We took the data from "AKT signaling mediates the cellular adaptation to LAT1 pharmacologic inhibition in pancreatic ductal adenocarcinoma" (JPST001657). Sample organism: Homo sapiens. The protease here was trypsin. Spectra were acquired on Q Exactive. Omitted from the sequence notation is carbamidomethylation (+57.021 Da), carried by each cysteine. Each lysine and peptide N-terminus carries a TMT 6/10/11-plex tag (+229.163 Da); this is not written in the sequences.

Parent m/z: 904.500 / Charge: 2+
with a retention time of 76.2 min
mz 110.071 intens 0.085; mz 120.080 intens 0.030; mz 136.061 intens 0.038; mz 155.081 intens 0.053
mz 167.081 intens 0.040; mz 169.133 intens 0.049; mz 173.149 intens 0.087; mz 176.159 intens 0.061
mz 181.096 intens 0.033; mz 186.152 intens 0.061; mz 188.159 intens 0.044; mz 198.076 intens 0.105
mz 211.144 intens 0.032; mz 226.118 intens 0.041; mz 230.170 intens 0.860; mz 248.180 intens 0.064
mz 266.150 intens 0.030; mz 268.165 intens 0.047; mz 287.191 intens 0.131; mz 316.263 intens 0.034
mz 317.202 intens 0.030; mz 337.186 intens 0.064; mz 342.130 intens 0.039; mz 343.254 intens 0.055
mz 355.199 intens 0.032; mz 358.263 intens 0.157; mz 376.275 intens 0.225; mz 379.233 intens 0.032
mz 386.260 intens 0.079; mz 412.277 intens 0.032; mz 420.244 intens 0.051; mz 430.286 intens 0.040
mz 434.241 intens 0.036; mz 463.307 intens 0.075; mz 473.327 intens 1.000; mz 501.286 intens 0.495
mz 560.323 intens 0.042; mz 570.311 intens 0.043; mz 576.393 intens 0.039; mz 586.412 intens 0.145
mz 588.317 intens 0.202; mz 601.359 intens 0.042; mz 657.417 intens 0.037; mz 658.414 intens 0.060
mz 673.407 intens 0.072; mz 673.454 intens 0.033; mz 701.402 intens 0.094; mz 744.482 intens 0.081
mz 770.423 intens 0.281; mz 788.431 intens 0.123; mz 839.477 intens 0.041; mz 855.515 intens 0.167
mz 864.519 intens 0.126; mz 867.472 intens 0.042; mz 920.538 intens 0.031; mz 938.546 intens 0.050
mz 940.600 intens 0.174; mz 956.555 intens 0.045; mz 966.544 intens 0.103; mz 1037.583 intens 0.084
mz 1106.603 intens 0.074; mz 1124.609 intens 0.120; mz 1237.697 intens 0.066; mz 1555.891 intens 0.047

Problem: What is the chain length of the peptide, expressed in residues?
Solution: It contains 13 residues.

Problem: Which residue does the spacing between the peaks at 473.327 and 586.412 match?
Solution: Measured gap 113.085 versus residue mass 113.084: a match to leucine or isoleucine (L/I).

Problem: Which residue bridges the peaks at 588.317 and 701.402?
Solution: The observed gap, 113.085, agrees with the residue mass of leucine or isoleucine (L/I), 113.084.

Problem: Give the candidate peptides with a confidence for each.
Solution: GVDSLS[Phospho]PVASLPK
Confidence: 0.99

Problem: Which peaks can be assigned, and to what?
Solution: internal-LP at 211.144, tag ion at 230.170, internal-PVA at 268.165, b1 at 287.191, internal-PVAS at 355.199, a2 at 358.263, y1 at 376.275, b2 at 386.260, y2 at 473.327, b3 at 501.286, a4 at 560.323, b4-H2O at 570.311, y3 at 586.412, b4 at 588.317, a5 at 673.407, b5 at 701.402, y5 at 744.482, b6-H3PO4 at 770.423, prec-H3PO4++ at 855.515, b7-H3PO4 at 867.472, y7 at 940.600, b8-H3PO4 at 966.544, b9-H3PO4 at 1037.583, b10-H3PO4 at 1124.609, b11-H3PO4 at 1237.697

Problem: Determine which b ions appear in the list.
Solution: b1, b2, b3, b4 and b5.

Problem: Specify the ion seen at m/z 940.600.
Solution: m/z 940.600 is y7: the last 7 residues (PVASLPK), charge 1+.

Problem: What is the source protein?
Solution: Zinc finger MYM-type protein 2 (ZMYM2, Q9UBW7), residues 300 to 312.